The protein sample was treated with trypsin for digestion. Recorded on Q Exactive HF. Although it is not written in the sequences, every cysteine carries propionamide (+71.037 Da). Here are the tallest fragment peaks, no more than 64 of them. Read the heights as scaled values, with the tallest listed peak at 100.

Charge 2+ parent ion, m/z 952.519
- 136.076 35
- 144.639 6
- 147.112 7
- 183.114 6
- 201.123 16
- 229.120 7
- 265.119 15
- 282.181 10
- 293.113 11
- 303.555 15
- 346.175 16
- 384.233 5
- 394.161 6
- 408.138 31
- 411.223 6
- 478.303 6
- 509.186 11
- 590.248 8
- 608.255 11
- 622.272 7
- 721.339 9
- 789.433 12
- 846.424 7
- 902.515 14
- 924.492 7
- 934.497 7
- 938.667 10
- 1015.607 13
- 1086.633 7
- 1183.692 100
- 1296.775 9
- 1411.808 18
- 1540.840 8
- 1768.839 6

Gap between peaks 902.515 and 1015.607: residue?
Delta = 113.092; match: leucine or isoleucine (L/I) (residue mass 113.084).

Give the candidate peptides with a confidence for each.
VTYEDLPAIITIEDAIK
Conf.: 99%

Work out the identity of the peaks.
147.112 -> y1 | 789.433 -> y7 | 902.515 -> y8 | 1015.607 -> y9 | 1086.633 -> y10 | 1183.692 -> y11 | 1296.775 -> y12 | 1411.808 -> y13 | 1540.840 -> y14 | 201.123 -> b2 | 608.255 -> b5 | 721.339 -> b6 | 183.114 -> b2-H2O | 346.175 -> b3-H2O | 590.248 -> b5-H2O | 265.119 -> TY internal | 282.181 -> LPA internal | 293.113 -> YE internal | 394.161 -> TYE internal | 408.138 -> YED internal | 509.186 -> TYED internal | 136.076 -> imm Y

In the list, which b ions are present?
b2, b5 and b6.

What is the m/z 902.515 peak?
Ion: y8. m/z: 902.515. Corresponds to the last 8 residues (ITIEDAIK), charge 1+.

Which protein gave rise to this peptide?
Xanthine dehydrogenase/oxidase (XDH, P80457), residues 687 to 703.